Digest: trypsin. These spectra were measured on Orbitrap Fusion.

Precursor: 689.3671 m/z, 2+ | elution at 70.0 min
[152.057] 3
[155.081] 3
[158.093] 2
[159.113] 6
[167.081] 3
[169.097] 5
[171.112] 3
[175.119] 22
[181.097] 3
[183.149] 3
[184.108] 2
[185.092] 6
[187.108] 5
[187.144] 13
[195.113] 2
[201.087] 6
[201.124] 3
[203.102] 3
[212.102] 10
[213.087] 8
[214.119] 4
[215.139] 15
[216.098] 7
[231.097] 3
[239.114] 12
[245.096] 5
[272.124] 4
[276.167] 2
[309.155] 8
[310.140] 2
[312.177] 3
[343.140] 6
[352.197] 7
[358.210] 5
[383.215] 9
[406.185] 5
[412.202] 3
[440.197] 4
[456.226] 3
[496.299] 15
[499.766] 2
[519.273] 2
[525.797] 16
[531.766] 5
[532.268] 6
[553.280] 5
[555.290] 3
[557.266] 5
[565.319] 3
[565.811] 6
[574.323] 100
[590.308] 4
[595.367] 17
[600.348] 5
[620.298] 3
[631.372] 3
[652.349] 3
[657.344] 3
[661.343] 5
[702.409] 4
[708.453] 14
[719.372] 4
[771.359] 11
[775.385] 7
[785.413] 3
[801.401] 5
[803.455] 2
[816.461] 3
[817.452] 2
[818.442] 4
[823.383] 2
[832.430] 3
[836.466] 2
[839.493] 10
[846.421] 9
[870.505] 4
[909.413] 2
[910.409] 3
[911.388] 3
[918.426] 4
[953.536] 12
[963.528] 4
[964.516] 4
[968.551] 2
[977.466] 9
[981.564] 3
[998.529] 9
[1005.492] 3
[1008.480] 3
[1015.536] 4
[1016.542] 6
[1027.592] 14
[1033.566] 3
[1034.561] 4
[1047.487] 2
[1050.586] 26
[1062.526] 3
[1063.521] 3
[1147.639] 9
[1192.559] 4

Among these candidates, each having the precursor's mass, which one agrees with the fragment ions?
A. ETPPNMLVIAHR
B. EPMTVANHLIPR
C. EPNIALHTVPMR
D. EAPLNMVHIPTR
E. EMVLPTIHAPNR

A, sequence ETPPNMLVIAHR.

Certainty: 0.99
Ion assignments: 175.119 y1, 312.177 y2, 383.215 y3, 496.299 y4, 595.367 y5, 708.453 y6, 839.493 y7, 953.536 y8, 1050.586 y9, 525.797 y9²⁺, 1147.639 y10, 574.323 y10²⁺, 231.097 b2, 158.093 y1-NH3, 1033.566 y9-NH3, 565.811 y10-NH3²⁺, 213.087 b2-H2O, 310.140 b3-H2O, 203.102 a2, 184.108 internal-PN-CO, 195.113 internal-PP, 212.102 internal-PN, 309.155 internal-PPN, 440.197 internal-PPNM, 456.226 internal-PNML, 553.280 internal-PPNML, 652.349 internal-PPNMLV